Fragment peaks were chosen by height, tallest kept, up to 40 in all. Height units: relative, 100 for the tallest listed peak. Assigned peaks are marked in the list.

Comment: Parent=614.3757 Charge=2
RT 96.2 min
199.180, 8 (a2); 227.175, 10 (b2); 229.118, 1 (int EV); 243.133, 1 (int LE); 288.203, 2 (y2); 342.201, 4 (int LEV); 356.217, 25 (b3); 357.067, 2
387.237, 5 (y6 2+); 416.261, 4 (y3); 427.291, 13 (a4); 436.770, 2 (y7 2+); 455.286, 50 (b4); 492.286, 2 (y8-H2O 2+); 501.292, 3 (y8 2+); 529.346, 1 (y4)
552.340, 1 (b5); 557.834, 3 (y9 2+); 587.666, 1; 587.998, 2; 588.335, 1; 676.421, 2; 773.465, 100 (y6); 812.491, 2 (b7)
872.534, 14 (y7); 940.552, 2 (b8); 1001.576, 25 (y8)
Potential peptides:
  ILEVPFLQLR (99%)
Theoretical neutral mass: 1226.7387 Da; Precursor error: -1.5 ppm; Matched intensity: 97%; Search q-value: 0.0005; Precursor neutral mass: 1226.737 Da

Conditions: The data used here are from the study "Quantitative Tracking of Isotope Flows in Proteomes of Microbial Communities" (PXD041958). The study develops a proteomic stable isotope probing method that identifies and quantifies 15N incorporation into thousands of proteins from microbial community samples. It was validated with acid mine drainage biofilm standards of known 15N enrichment and then used to follow 15N flow from established into regrowing biofilms over time. These runs are repeat injections of one dynamic SIP sample at the first time point. Chemoautotrophic acid mine drainage biofilms grown in laboratory bioreactors with (15NH4)2SO4 as nitrogen source; whole-cell protein extract digested and analysed by LC-MS/MS on an LTQ Orbitrap Velos with Orbitrap MS2. Sample conditions: organism: acid mine drainage microbial community; material: biofilm; time: time point 0; setting: laboratory bioreactor, 40 °C, aerobic. The digestion used trypsin. The mass spectrometer used was LTQ Orbitrap Velos, with CID as the fragmentation method.